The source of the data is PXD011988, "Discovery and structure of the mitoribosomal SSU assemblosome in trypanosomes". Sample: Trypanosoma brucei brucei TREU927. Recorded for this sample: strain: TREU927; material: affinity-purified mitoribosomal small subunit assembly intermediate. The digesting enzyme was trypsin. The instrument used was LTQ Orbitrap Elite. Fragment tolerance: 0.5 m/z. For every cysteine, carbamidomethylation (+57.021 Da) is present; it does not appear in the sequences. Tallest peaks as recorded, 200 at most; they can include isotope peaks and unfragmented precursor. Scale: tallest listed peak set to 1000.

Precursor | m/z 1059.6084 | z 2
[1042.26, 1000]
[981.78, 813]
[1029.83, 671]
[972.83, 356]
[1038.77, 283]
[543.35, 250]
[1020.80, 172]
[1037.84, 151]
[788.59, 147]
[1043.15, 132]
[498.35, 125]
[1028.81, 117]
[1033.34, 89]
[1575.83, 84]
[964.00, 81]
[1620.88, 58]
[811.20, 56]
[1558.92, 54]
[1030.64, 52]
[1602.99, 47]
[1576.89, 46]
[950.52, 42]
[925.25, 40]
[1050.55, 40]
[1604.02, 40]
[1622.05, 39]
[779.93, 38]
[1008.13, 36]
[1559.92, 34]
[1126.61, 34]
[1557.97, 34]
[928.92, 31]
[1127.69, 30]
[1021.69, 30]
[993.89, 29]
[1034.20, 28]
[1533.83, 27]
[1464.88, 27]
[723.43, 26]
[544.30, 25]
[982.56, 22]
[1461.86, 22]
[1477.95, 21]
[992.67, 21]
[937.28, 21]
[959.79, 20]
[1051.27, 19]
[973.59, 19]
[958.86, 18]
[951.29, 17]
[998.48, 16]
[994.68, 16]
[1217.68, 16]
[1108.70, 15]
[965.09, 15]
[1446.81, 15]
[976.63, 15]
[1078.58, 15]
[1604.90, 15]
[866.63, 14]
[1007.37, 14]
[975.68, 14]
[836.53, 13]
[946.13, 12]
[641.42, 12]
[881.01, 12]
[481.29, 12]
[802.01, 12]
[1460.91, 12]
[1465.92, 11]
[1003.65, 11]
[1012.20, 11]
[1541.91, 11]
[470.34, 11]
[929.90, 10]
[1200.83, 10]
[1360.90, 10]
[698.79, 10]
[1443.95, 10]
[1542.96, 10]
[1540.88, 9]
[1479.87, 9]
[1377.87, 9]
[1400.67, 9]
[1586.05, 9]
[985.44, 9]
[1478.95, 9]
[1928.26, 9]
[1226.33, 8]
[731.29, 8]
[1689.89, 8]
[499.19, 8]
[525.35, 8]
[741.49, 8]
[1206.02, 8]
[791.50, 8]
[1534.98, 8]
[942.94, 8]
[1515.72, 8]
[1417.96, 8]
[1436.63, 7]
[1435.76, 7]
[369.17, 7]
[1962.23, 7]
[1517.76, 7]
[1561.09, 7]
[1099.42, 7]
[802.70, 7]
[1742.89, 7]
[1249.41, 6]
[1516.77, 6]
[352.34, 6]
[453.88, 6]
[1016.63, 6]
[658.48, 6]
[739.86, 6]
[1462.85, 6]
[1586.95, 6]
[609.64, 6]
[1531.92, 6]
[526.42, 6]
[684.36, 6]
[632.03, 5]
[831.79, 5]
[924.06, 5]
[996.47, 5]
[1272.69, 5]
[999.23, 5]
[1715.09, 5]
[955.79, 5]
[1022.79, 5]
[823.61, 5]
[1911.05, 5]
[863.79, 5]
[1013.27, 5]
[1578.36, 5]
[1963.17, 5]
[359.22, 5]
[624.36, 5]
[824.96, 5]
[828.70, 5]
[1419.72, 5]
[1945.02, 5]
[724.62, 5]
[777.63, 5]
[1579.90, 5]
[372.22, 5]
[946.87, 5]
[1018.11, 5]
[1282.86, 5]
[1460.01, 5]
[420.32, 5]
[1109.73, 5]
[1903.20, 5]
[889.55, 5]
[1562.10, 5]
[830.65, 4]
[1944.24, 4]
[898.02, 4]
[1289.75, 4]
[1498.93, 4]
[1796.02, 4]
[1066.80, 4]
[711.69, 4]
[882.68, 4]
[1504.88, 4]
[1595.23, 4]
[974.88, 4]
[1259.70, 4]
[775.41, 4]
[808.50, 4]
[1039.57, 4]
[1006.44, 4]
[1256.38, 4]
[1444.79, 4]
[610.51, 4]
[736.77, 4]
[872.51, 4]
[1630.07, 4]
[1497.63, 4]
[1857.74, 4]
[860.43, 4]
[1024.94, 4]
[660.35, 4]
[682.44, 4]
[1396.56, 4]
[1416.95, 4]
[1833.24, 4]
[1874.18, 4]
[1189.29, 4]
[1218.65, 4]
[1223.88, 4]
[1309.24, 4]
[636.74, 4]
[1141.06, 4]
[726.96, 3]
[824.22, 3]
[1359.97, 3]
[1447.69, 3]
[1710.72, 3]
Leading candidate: RLVEPQLRPQAATDALLAR
Estimated probability: 99%
Other candidates: none in contention
Mods: none | Formula: C92H160N30O27 | Calculated mass: 2117.2069 Da | Precursor mass error: -2.2 ppm | Matched intensity: 38% | Cleavages seen: 6 of 18 | Source protein: LysM domain-containing protein (Tb05.45E22.300, Q57Z45) | Protein positions: 665-683
Peak labels: 498.35 [b4], 499.19 [b4 13C], 543.35 [y5], 544.30 [y5 13C], 723.43 [b6], 724.62 [b6 13C], 788.59 [b14++], 811.20 [y15++], 925.25 [y17++], 964.00 [b18-NH3++ or b18-H2O++], 972.83 [b18++ or y18-H2O++], 981.78 [y18++], 992.67 [b8], 1050.55 [parent-H2O++], 1126.61 [y11], 1127.69 [y11 13C], 1557.97 [b14-H2O], 1558.92 [b14-NH3], 1559.92 [b14-NH3 13C], 1575.83 [b14], 1576.89 [b14 13C], 1602.99 [y15-H2O], 1604.02 [y15-H2O 13C], 1620.88 [y15], 1622.05 [y15 13C]